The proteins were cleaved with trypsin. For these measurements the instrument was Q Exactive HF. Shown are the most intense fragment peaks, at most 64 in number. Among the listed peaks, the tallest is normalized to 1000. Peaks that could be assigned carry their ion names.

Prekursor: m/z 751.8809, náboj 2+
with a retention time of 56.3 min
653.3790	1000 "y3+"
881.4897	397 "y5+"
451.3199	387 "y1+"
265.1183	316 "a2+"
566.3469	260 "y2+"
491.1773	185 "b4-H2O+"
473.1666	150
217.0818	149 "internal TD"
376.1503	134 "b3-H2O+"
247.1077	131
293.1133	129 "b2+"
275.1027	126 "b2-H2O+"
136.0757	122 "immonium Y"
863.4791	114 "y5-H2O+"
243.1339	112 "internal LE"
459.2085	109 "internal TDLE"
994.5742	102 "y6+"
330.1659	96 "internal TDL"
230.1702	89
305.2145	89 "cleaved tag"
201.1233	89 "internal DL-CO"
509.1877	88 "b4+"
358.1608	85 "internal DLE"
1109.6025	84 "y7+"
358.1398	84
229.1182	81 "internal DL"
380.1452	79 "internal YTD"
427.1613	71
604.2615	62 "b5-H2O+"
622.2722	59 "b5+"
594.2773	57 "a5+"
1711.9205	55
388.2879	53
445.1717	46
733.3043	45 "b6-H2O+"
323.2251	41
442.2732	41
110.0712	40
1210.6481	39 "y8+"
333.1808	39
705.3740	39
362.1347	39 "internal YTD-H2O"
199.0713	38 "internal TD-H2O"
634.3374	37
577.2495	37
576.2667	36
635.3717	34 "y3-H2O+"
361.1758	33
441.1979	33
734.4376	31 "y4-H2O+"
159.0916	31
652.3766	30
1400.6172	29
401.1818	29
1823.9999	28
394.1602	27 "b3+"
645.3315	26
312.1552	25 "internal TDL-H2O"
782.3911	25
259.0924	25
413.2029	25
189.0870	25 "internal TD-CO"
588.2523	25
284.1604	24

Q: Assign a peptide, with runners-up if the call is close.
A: EYTDLEVSDK(+304.21), probability 99%

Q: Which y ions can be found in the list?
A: y1, y2, y3, y5, y6, y7 and y8.

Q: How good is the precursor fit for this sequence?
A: That is an error of 0.0 ppm, since the calculated m/z is 751.8809.

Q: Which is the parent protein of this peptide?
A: Reticulon-4 (Rtn4, Q9JK11), residues 861 to 870.